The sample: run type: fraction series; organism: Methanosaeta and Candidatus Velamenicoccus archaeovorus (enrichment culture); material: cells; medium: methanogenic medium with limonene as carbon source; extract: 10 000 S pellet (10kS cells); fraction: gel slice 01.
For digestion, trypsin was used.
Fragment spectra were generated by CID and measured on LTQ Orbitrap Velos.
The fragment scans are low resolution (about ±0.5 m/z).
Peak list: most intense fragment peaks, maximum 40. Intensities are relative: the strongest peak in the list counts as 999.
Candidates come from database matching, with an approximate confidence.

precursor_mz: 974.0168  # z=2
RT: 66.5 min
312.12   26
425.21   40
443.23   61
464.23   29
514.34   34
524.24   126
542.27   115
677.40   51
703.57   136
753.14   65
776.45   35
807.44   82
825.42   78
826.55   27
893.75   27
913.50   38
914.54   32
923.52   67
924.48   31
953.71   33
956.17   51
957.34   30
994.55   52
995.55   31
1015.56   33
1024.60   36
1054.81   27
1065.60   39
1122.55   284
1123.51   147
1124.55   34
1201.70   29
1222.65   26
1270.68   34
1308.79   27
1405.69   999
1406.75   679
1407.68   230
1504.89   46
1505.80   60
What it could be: {"VETIVPSVGAAFVNVGMEK": "confident, 99%"}
Mods: none
Elemental formula: C87H143N21O27S
Mass error: +0.4 ppm
Explained intensity: 84%
Precursor neutral mass: 1946.019 Da
Residues whose order the peaks leave open: V1-I4, S7-V8, N14-V15, G16-K19
Explained peaks:
464.23 → y4+
677.40 → y6+ +NV
776.45 → y7+ +V
923.52 → y8+ +F
994.55 → y9+ +A
1065.60 → y10+ +A
1122.55 → y11+ +G
1308.79 → y13+ +SV
1405.69 → y14+ +P
703.57 → y14++
1504.89 → y15+ +V
753.14 → y15++
443.23 → b4+
542.27 → b5+ +V
825.42 → b8+ +PSV
953.71 → b10+ +GA
1024.60 → b11+ +A
1270.68 → b13+ +FV
312.12 → b3-H2O+
425.21 → b4-H2O+
807.44 → b8-H2O+
514.34 → a5+
524.24 → b5-H2O+ or y10-H2O++
826.55 → b8+ iso1
995.55 → y9+ iso1
1123.51 → y11+ iso1
1406.75 → y14+ iso1